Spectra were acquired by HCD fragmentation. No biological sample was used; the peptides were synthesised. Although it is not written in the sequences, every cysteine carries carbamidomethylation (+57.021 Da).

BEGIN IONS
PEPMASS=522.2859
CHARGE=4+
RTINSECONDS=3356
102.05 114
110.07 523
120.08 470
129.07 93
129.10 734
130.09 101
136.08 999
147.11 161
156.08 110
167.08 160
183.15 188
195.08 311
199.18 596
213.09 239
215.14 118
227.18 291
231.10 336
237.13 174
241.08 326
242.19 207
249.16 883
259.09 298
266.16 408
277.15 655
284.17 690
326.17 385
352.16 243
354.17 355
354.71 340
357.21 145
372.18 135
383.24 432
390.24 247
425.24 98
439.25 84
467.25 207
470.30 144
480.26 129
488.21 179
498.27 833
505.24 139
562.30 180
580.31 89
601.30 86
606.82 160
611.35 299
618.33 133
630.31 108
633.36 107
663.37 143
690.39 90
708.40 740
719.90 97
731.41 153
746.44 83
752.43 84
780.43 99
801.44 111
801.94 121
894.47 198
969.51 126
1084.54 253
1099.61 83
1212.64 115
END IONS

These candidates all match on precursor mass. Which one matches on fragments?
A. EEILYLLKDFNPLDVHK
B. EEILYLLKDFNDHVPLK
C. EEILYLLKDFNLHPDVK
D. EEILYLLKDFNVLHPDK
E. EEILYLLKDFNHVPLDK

Candidate A: EEILYLLKDFNPLDVHK. The matched b and y ions number 16 for A, 12 for B, 12 for C, 12 for D and 12 for E.

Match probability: 0.99
Peak assignments:
imm Y: 136.08
int(LY-CO): 249.16
y4: 498.27
y6: 708.40
y1-H2O: 129.10
y2: 284.17
int(LY): 277.15
int(IL-CO): 199.18
imm H: 110.07
imm F: 120.08
y3: 383.24
y2-H2O: 266.16
int(PLD): 326.17
b3-H2O: 354.17
y6++: 354.71
a2: 231.10
b2-H2O: 241.08
y5: 611.35
b2: 259.09
int(IL): 227.18
y9: 1084.54
int(ILY): 390.24
int(DVH): 352.16
b4-H2O: 467.25
int(LK): 242.19
int(PLDVH): 562.30
int(VH): 237.13
y1: 147.11
y10++: 606.82
int(LKD): 357.21
int(LLKD): 470.30
y11++: 663.37
int(KDFN): 505.24
b3: 372.18
y4-H2O: 480.26
y8: 969.51
y13++ isotope: 801.94
y10: 1212.64
a1: 102.05
y13++: 801.44
b5-H2O: 630.31
y1-NH3: 130.09
int(PLDV): 425.24
y12++: 719.90
y6-H2O: 690.39
b9-H2O: 1099.61